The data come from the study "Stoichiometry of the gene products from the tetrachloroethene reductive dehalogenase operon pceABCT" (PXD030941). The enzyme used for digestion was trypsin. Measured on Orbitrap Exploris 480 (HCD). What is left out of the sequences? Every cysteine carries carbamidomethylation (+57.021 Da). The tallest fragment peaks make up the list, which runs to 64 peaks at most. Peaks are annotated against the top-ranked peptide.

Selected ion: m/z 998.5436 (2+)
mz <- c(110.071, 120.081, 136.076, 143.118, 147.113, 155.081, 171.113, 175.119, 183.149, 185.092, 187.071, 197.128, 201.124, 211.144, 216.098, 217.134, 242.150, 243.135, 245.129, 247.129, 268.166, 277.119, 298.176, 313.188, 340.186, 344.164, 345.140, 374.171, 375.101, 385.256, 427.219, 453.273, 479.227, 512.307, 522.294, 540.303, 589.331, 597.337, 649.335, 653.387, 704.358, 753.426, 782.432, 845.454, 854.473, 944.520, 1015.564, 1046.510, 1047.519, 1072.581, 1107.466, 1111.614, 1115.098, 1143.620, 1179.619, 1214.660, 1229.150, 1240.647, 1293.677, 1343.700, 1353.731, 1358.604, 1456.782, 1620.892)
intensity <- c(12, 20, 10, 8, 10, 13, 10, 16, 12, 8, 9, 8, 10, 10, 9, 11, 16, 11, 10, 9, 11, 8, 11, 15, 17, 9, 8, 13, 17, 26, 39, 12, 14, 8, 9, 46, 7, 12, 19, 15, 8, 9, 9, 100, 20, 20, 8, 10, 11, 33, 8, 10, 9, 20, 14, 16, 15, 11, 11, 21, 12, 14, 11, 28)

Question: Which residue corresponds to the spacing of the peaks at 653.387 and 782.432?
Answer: The gap amounts to 129.045; the matching residue is glutamate (E) at residue mass 129.043.

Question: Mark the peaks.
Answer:
m/z 147.113: y_1
m/z 479.227: y_4
m/z 649.335: y_6
m/z 845.454: y_8
m/z 944.520: y_9
m/z 1015.564: y_10
m/z 1072.581: y_11
m/z 1143.620: y_12
m/z 1214.660: y_13
m/z 1343.700: y_14
m/z 1456.782: y_15
m/z 185.092: b_2
m/z 298.176: b_3
m/z 427.219: b_4
m/z 540.303: b_5
m/z 653.387: b_6
m/z 782.432: b_7
m/z 522.294: b_5-H2O
m/z 512.307: a_5
m/z 143.118: internal AV-CO
m/z 171.113: internal AV
m/z 183.149: internal PI-CO
m/z 197.128: internal VP
m/z 211.144: internal PI
m/z 243.135: internal IE
m/z 268.166: internal AVP
m/z 340.186: internal PIE
m/z 453.273: internal PIEL

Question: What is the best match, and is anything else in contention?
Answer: {"SPIELIEAAGAVPVGLCATK": 0.99}

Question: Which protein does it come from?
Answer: 2-hydroxyacyl-CoA dehydratase (GQ588_12615, A0A857DJ96), residues 38 to 57.

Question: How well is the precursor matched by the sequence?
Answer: m/z calculated: 998.5428. Resulting error: +0.8 ppm.